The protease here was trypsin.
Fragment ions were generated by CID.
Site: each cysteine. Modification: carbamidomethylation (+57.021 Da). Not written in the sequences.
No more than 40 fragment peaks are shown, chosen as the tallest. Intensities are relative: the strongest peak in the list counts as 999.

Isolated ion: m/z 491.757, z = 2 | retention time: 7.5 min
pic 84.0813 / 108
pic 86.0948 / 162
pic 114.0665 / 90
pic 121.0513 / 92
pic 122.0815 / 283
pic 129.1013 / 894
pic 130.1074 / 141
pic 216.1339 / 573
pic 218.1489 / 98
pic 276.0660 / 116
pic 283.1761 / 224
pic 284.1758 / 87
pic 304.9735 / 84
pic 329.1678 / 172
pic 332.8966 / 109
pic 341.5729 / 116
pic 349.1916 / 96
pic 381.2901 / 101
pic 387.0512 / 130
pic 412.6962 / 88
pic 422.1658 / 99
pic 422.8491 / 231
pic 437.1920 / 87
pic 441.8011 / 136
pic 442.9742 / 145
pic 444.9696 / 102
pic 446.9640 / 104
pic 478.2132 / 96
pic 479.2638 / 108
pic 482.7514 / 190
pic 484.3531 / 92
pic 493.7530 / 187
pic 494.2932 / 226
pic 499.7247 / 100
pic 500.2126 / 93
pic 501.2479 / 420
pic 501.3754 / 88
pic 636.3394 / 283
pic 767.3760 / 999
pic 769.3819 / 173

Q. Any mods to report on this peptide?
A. No, none.

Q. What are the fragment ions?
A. 84.0813 [immonium K-NH3], 86.0948 [immonium L/I], 129.1013 [y1-H2O], 216.1339 [b2], 218.1489 [y2], 329.1678 [b3-H2O], 349.1916 [y3], 482.7514 [p-H2O++], 636.3394 [y6], 767.3760 [y7]

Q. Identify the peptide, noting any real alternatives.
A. SKMSLSMAK [strong]